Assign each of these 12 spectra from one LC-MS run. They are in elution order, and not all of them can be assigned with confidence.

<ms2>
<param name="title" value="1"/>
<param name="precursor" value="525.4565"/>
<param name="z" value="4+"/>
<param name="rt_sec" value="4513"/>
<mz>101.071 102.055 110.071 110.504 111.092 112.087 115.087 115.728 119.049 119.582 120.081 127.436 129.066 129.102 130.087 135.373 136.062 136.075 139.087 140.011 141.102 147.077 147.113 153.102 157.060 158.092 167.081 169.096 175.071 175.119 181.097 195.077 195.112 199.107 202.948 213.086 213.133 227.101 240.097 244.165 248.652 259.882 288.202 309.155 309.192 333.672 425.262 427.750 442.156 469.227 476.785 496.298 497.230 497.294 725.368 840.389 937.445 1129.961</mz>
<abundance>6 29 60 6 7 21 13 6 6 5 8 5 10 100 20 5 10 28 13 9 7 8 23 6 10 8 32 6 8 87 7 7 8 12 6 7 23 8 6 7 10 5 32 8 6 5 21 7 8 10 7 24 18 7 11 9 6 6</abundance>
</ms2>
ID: SSS[Phospho]PC[Carbamidomethyl]RT[Phospho]PEPDNDAHLR, favoured / SS[Phospho]S[Phospho]PC[Carbamidomethyl]RTPEPDNDAHLR, outside chance / S[Phospho]SS[Phospho]PC[Carbamidomethyl]RTPEPDNDAHLR, outside chance / SS[Phospho]SPC[Carbamidomethyl]RT[Phospho]PEPDNDAHLR, outside chance
The site of the modification is ambiguous.
Matched peaks, taking the likeliest candidate: 175.119: y_1, 288.202: y_2, 425.262: y_3, 213.133: y_3^2, 496.298: y_4, 248.652: y_4^2, 725.368: y_6, 840.389: y_7, 937.445: y_8, 469.227: y_8^2, 175.071: b_2, 158.092: y_1-NH3, 157.060: b_2-H2O, 147.077: a_2, 442.156: int. PDND, 102.055: immonium E, 110.071: immonium H, 112.087: immonium R-NH3

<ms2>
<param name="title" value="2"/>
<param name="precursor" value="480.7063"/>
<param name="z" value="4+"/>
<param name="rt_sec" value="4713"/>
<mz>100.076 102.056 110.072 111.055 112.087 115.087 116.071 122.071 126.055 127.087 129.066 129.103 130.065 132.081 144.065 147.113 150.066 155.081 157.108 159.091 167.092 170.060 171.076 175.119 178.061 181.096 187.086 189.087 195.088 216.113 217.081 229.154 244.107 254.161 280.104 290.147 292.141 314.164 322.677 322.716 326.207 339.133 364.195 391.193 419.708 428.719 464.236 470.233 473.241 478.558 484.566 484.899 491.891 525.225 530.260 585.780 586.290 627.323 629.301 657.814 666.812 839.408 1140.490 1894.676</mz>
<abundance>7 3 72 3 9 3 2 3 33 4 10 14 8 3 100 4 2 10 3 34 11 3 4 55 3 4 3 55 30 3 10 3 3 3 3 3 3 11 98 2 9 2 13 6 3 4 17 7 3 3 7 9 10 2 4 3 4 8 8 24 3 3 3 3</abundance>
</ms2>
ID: DTPGHGSGWAET[Phospho]PRTDR, secure
Matched peaks: 175.119: y_1, 290.147: y_2, 391.193: y_3, 322.677: y_5^2, 217.081: b_2, 157.108: y_1-H2O, 627.323: y_5-NH3, 314.164: y_5-NH3^2, 364.195: y_6-H3PO4^2, 428.719: y_7-H3PO4^2, 464.236: y_8-H3PO4^2, 585.780: y_10-H3PO4^2, 629.301: y_11-H3PO4^2, 657.814: y_12-H3PO4^2, 189.087: a_2, 127.087: int. PG-CO, 155.081: int. PG, 167.092: int. GH-CO, 195.088: int. GH, 216.113: int. GW-CO, 244.107: int. GW, 254.161: int. PR, 292.141: int. PGH, 470.233: int. PRTD, 102.056: immonium E, 110.072: immonium H, 112.087: immonium R-NH3, 159.091: immonium W

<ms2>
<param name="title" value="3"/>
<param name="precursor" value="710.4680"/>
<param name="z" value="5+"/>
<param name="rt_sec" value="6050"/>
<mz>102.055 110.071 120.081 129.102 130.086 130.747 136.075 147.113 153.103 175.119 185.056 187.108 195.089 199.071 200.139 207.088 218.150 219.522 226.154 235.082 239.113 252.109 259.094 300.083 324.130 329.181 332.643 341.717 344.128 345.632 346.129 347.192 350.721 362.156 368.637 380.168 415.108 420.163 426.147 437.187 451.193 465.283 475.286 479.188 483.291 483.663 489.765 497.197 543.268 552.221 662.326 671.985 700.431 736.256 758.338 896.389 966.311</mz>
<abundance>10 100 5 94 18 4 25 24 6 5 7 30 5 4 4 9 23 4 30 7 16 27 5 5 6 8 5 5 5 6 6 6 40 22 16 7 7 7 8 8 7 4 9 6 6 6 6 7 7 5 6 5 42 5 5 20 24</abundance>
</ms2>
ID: HNQGDS[Phospho]DDDVEETHPMDGNDS[Phospho]DYDPKKEAK, favoured / HNQGDS[Phospho]DDDVEET[Phospho]HPMDGNDSDYDPKKEAK, outside chance
The site of the modification is ambiguous.
Matched peaks, taking the likeliest candidate: 147.113: y_1, 218.150: y_2, 347.192: y_3, 475.286: y_4, 700.431: y_6, 350.721: y_6^2, 489.765: y_8^2, 252.109: b_2, 380.168: b_3, 437.187: b_4, 129.102: y_1-H2O, 130.086: y_1-NH3, 200.139: y_2-H2O, 329.181: y_3-H2O, 341.717: y_6-H2O^2, 896.389: y_16-H3PO4^2, 235.082: b_2-NH3, 362.156: b_3-H2O, 420.163: b_4-NH3, 736.256: b_7-H3PO4, 368.637: b_7-H3PO4^2, 426.147: b_8-H3PO4^2, 966.311: b_9-H3PO4, 483.663: b_9-H3PO4^2, 226.154: int. PK, 239.113: int. TH, 259.094: int. EE, 344.128: int. PMD, 483.291: int. PKKE, 497.197: int. EETH, 102.055: immonium E, 110.071: immonium H, 136.075: immonium Y

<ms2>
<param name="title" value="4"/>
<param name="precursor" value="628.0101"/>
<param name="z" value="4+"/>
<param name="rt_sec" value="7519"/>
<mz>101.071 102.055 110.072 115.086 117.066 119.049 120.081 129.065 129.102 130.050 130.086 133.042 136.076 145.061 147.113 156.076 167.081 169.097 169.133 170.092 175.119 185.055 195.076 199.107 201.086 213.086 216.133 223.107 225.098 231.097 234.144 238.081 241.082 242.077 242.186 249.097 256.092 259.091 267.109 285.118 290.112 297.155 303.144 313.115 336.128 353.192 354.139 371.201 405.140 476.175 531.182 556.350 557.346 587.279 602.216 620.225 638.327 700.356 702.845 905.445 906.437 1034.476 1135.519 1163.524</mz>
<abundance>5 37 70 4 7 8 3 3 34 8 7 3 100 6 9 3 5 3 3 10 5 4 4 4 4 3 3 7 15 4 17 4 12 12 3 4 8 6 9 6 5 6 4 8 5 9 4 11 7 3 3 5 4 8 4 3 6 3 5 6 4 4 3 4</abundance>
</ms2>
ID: GSYGS[Phospho]DAEEEEYRQQLSEHSK, favoured / GS[Phospho]YGSDAEEEEYRQQLSEHSK, outside chance
The site of the modification is ambiguous.
Matched peaks, taking the likeliest candidate: 147.113: y_1, 234.144: y_2, 371.201: y_3, 587.279: y_5, 700.356: y_6, 638.327: y_10^2, 702.845: y_11^2, 145.061: b_2, 129.102: y_1-H2O, 130.086: y_1-NH3, 216.133: y_2-H2O, 353.192: y_3-H2O, 290.112: b_3-H2O, 620.225: b_7-H3PO4, 117.066: a_2, 201.086: int. AE, 225.098: int. HS, 231.097: int. EE-CO, 241.082: int. EE-H2O, 249.097: int. EH-H2O, 259.091: int. EE, 267.109: int. EH, 336.128: int. SEH-H2O, 354.139: int. SEH, 101.071: immonium Q, 102.055: immonium E, 110.072: immonium H, 136.076: immonium Y

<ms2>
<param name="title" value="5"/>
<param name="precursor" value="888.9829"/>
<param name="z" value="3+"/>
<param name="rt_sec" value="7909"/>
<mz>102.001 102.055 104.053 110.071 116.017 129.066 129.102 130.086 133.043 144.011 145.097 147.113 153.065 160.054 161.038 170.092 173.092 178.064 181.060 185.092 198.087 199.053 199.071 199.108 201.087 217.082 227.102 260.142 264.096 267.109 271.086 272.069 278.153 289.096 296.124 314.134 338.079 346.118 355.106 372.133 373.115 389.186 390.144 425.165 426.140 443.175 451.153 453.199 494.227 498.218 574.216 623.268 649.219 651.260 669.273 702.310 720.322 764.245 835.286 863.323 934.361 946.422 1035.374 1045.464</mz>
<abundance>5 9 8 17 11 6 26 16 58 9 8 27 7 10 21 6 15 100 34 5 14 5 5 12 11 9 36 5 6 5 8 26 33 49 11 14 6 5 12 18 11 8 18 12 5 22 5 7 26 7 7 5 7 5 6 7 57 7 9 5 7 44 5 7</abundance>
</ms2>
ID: C[Carbamidomethyl]QTAEADS[Phospho]ES[Phospho]DHEVPEPESEMK, probable
Matched peaks: 147.113: y_1, 278.153: y_2, 494.227: y_4, 623.268: y_5, 720.322: y_6, 946.422: y_8, 289.096: b_2, 390.144: b_3, 129.102: y_1-H2O, 130.086: y_1-NH3, 260.142: y_2-H2O, 389.186: y_3-H2O, 702.310: y_6-H2O, 271.086: b_2-H2O, 272.069: b_2-NH3, 372.133: b_3-H2O, 373.115: b_3-NH3, 133.043: a_1, 145.097: int. TA-CO, 173.092: int. TA, 199.071: int. ES-H2O, 199.108: int. PE-CO, 201.087: int. AE, 217.082: int. ES, 227.102: int. PE, 267.109: int. HE, 296.124: int. PES-H2O, 314.134: int. PES, 443.175: int. EPES, 453.199: int. PEPE, 574.216: int. PESEM, 669.273: int. PEPESE, 102.055: immonium E, 104.053: immonium M, 110.071: immonium H

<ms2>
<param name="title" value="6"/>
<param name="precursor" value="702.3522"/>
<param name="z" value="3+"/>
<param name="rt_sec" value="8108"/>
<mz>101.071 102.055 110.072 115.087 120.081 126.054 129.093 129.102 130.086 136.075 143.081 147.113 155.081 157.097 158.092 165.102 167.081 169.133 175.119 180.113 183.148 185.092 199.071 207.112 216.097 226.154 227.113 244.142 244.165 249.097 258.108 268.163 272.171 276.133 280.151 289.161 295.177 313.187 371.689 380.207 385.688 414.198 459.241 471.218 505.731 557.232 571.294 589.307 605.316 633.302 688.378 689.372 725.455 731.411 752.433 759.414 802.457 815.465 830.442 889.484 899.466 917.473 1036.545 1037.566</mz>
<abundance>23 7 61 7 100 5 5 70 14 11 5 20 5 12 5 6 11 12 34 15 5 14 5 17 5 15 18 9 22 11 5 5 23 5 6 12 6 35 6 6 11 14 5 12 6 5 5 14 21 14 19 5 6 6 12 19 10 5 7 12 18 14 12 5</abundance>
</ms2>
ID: SRPFTVAASFQSTSVKS[Phospho]PK, probable
Matched peaks: 147.113: y_1, 244.165: y_2, 244.142: b_2, 589.307: b_5, 688.378: b_6, 759.414: b_7, 380.207: b_7^2, 830.442: b_8, 917.473: b_9, 459.241: b_9^2, 129.102: y_1-H2O, 130.086: y_1-NH3, 226.154: y_2-H2O, 313.187: y_3-H3PO4, 157.097: y_3-H3PO4^2, 815.465: y_8-H3PO4, 227.113: b_2-NH3, 571.294: b_5-H2O, 899.466: b_9-H2O, 802.457: a_8, 889.484: a_9, 101.071: immonium Q, 120.081: immonium F

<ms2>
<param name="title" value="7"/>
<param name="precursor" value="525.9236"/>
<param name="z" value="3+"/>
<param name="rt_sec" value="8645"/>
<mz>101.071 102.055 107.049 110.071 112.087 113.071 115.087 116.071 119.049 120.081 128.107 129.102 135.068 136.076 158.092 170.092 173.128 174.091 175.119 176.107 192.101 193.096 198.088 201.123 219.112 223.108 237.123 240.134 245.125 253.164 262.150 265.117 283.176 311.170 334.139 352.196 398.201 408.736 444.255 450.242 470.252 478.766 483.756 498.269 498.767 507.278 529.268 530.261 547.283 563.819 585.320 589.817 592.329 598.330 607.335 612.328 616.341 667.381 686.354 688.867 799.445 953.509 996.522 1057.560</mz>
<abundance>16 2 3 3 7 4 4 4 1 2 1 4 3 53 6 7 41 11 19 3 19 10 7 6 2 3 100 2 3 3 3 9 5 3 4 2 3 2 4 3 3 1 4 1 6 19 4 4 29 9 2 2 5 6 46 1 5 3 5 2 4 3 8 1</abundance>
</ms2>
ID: TYSLGS[Phospho]ALRPSTSR, secure
Matched peaks: 175.119: y_1, 262.150: y_2, 547.283: y_5, 352.196: y_6^2, 408.736: y_7^2, 444.255: y_8^2, 265.117: b_2, 158.092: y_1-NH3, 245.125: y_2-NH3, 529.268: y_5-H2O, 530.261: y_5-NH3, 686.354: y_6-NH3, 799.445: y_7-NH3, 478.766: y_9-H3PO4^2, 507.278: y_10-H3PO4^2, 563.819: y_11-H3PO4^2, 607.335: y_12-H3PO4^2, 688.867: y_13-H3PO4^2, 334.139: b_3-H2O, 237.123: a_2, 173.128: int. SL-CO, 201.123: int. SL, 112.087: immonium R-NH3, 136.076: immonium Y

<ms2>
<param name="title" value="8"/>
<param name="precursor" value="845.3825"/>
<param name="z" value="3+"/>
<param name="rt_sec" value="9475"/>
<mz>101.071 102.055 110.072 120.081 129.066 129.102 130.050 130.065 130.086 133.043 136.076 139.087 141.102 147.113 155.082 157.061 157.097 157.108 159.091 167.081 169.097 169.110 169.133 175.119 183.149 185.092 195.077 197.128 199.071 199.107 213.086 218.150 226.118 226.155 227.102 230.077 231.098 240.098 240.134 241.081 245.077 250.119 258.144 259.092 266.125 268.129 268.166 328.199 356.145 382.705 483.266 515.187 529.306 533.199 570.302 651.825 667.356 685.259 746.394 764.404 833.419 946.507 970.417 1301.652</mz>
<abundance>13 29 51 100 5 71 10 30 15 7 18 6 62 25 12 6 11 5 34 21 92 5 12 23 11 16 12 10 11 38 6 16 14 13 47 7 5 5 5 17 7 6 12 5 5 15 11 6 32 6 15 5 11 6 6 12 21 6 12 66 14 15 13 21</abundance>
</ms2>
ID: APVPSTC[Carbamidomethyl]SSTFPEELS[Phospho]PPSHQAK, secure
Matched peaks: 147.113: y_1, 218.150: y_2, 483.266: y_4, 570.302: y_5, 667.356: y_6, 764.404: y_7, 382.705: y_7^2, 169.097: b_2, 268.166: b_3, 129.102: y_1-H2O, 130.086: y_1-NH3, 328.199: y_3-H2O, 746.394: y_7-H2O, 833.419: y_8-H3PO4, 946.507: y_9-H3PO4, 1301.652: y_12-H3PO4, 141.102: a_2, 157.097: int. PS-CO, 167.081: int. PS-H2O, 169.133: int. PV-CO, 185.092: int. PS, 197.128: int. PV, 199.107: int. PE-CO, 227.102: int. PE, 231.098: int. EE-CO, 241.081: int. EE-H2O, 259.092: int. EE, 266.125: int. HQ, 356.145: int. PEE, 533.199: int. PSTC[Carbamidomethyl]S, 101.071: immonium Q, 102.055: immonium E, 110.072: immonium H, 120.081: immonium F, 133.043: immonium C(cam)

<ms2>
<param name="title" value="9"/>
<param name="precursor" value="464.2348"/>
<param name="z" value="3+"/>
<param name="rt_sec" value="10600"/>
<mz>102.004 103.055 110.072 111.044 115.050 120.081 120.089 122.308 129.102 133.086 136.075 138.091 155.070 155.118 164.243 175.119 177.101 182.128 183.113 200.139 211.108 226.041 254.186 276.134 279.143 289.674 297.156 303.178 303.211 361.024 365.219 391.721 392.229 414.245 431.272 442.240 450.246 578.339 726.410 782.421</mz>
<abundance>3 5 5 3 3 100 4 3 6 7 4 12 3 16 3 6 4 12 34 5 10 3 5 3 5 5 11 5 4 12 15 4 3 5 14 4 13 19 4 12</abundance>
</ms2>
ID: QVS[Phospho]ITGFFQRK, secure
Matched peaks: 303.211: y_2, 431.272: y_3, 578.339: y_4, 289.674: y_4^2, 782.421: y_6, 391.721: y_6^2, 442.240: y_7^2, 129.102: y_1-H2O, 414.245: y_3-NH3, 211.108: b_2-NH3, 297.156: b_3-H3PO4, 200.139: a_2, 276.134: int. FQ, 120.081: immonium F

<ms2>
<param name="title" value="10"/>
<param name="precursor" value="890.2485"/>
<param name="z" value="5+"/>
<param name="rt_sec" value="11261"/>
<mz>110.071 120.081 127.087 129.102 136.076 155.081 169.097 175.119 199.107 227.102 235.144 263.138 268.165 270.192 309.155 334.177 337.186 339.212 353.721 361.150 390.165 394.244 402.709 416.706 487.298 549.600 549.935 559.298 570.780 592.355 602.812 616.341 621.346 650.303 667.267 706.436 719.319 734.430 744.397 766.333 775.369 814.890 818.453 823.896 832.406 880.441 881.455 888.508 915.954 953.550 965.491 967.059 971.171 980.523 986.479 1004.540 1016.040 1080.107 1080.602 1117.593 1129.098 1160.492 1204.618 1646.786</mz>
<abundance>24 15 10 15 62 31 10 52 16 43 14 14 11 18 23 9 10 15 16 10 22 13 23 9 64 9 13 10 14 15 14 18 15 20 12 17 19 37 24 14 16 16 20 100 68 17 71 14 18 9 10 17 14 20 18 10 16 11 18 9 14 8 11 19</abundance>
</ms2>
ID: RLS[Phospho]NVS[Phospho]LPGPGLSVPRPLQPEYVALPSEESHVHQEPSKR, secure
Matched peaks: 175.119: y_1, 487.298: y_4, 616.341: y_5, 744.397: y_6, 881.455: y_7, 980.523: y_8, 1117.593: y_9, 559.298: y_9^2, 1204.618: y_10, 602.812: y_10^2, 775.369: y_13^2, 1646.786: y_14, 823.896: y_14^2, 549.600: y_14^3, 880.441: y_15^2, 915.954: y_16^2, 965.491: y_17^2, 270.192: b_2, 650.303: b_5, 814.890: y_14-H2O^2, 127.087: b_2-NH3^2, 339.212: b_3-H3PO4, 719.319: b_6-H3PO4, 832.406: b_7-H3PO4, 416.706: b_7-H3PO4^2, 986.479: b_9-H3PO4, 570.780: b_11-H3PO4^2, 1016.040: b_19-H3PO4^2, 1129.098: b_21-H3PO4^2, 155.081: int. PG, 199.107: int. PE-CO, 227.102: int. PE, 235.144: int. YV-CO, 263.138: int. YV, 268.165: int. LPG, 309.155: int. PGPG, 334.177: int. YVA, 390.165: int. PEY, 592.355: int. PRPLQ, 667.267: int. PSEESH, 110.071: immonium H, 136.076: immonium Y, 549.935: y_14^3+i

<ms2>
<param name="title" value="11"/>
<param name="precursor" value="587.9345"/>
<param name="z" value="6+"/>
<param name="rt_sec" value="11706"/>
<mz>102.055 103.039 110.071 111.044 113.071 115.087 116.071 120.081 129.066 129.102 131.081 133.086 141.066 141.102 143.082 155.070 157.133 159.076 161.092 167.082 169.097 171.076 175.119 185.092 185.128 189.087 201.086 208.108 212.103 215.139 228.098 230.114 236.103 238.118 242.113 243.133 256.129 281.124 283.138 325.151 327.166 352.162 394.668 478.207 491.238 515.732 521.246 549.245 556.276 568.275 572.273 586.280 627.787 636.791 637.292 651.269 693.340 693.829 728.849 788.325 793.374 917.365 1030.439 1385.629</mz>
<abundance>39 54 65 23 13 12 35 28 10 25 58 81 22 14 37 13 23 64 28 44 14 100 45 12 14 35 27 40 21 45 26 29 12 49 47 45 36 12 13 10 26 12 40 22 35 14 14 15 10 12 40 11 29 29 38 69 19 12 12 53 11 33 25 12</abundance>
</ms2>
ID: STAPSAAASASASAAASS[Phospho]PAGGGAEALELLEHC[Carbamidomethyl]GVC[Carbamidomethyl]R, uncertain / STAPSAAASASASAAAS[Phospho]SPAGGGAEALELLEHC[Carbamidomethyl]GVC[Carbamidomethyl]R, outside chance / STAPSAAAS[Phospho]ASASAAASSPAGGGAEALELLEHC[Carbamidomethyl]GVC[Carbamidomethyl]R, outside chance / STAPSAAASAS[Phospho]ASAAASSPAGGGAEALELLEHC[Carbamidomethyl]GVC[Carbamidomethyl]R, outside chance
The site of the modification is ambiguous.
Matched peaks, taking the likeliest candidate: 175.119: y_1, 491.238: y_4, 651.269: y_5, 788.325: y_6, 394.668: y_6^2, 917.365: y_7, 1030.439: y_8, 515.732: y_8^2, 572.273: y_9^2, 636.791: y_10^2, 693.340: y_11^2, 728.849: y_12^2, 793.374: y_13^2, 189.087: b_2, 586.280: b_7, 627.787: y_10-H2O^2, 171.076: b_2-H2O, 242.113: b_3-H2O, 568.275: b_7-H2O, 161.092: a_2, 212.103: int. SAA-H2O, 230.114: int. SAA, 238.118: int. APS-H2O, 256.129: int. APS, 283.138: int. PAGG, 327.166: int. APSA, 102.055: immonium E, 110.071: immonium H, 637.292: y_10^2+i

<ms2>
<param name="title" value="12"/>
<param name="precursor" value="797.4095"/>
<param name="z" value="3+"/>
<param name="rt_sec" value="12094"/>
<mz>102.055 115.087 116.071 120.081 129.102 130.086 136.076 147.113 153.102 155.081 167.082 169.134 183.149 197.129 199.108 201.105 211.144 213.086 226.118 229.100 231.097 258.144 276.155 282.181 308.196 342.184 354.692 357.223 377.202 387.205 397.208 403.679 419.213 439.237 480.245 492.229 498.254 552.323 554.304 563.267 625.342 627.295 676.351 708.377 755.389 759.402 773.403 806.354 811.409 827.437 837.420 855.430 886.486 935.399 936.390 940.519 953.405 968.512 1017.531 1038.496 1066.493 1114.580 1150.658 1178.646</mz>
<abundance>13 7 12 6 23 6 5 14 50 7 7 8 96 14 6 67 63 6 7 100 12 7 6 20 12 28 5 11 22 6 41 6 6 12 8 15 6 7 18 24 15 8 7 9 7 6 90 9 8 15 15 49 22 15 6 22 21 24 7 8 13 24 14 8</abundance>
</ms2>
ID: LSRQS[Phospho]ATEIPLPMLPLADTEK, probable / LS[Phospho]RQSATEIPLPMLPLADTEK, outside chance
The site of the modification is ambiguous.
Matched peaks, taking the likeliest candidate: 147.113: y_1, 276.155: y_2, 377.202: y_3, 492.229: y_4, 563.267: y_5, 676.351: y_6, 773.403: y_7, 387.205: y_7^2, 886.486: y_8, 1017.531: y_9, 1114.580: y_10, 357.223: b_3, 953.405: b_8, 1066.493: b_9, 129.102: y_1-H2O, 130.086: y_1-NH3, 258.144: y_2-H2O, 755.389: y_7-H2O, 554.304: b_5-H3PO4, 625.342: b_6-H3PO4, 806.354: b_7-H2O, 403.679: b_7-H2O^2, 855.430: b_8-H3PO4, 935.399: b_8-H2O, 968.512: b_9-H3PO4, 1178.646: b_11-H3PO4, 1038.496: a_9, 282.181: int. PLA, 308.196: int. PLP, 342.184: int. LPM, 397.208: int. PLAD, 439.237: int. PLPM, 498.254: int. PLADT, 552.323: int. PLPML, 627.295: int. PLADTE, 102.055: immonium E

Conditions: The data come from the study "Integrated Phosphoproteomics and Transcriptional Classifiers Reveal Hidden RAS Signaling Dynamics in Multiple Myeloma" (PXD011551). Species: Homo sapiens. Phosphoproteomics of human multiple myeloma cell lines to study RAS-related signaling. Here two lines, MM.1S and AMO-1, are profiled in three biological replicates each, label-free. Recorded for this sample: health: multiple myeloma; strain: MM.1S; extract: phosphopeptide enrichment (Fe3+-IMAC). Proteins were digested with trypsin. Fragment spectra were generated by HCD and measured on Q Exactive Plus.